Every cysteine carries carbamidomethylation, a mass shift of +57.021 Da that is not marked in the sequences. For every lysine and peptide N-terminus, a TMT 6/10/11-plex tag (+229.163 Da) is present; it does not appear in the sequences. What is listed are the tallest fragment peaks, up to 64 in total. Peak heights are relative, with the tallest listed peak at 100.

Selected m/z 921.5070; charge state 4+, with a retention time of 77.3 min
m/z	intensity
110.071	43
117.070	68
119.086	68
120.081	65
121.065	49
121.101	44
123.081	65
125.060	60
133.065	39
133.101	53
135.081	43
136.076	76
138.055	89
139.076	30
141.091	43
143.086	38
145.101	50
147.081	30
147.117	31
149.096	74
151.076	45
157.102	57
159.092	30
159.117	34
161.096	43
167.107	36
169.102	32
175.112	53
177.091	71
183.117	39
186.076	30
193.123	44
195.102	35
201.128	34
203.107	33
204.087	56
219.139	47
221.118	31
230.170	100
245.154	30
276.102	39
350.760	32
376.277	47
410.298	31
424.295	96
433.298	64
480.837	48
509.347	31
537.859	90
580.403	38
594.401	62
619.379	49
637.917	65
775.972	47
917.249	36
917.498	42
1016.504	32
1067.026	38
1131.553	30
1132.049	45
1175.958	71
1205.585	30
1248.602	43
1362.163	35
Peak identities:
230.170 → whole tag
424.295 → b3++
537.859 → b6++
136.076 → immonium Y
637.917 → b8++
120.081 → immonium F
433.298 → y2
594.401 → b7++
619.379 → y3
480.837 → b4++
775.972 → b10++
376.277 → y1
1132.049 → y16++ isotope
1248.602 → y18++
917.498 → parent-NH3++++ isotope
1067.026 → y15++
917.249 → parent-NH3++++
1362.163 → y21++
350.760 → b2++
1016.504 → y14++
509.347 → b5++
159.092 → immonium W
1131.553 → y16++
Leading candidate: KLFIGGLSFETTEESLRNYYEQWGK
Confidence in the match: 0.99
Not ruled out: none in contention
Mods: only the fixed ones | Calculated mass: 3681.9651 Da | Error: +9.2 ppm | Explained intensity: 39% | Taxon: Mus musculus | Measured neutral mass: 3681.999 Da

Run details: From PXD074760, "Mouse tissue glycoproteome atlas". Organism: Mus musculus. This study builds a tissue-resolved N-glycoproteome and proteome atlas of adult male and female C57BL/6N mice across 19 tissues to find sex-linked glycosylation differences. For each tissue, digests from five male and five female mice plus a pooled reference were TMT11plex-labelled, then analysed as HILIC-enriched glycopeptide and unenriched peptide fractions. Sample conditions: strain: C57BL/6N; material: small intestine; extract: glycopeptide enriched (ZIC-HILIC); sex: 5 male and 5 female mice plus pooled reference in one TMT set. Protein cleavage by trypsin. The mass spectrometer used was Orbitrap Exploris 240, with HCD as the fragmentation method.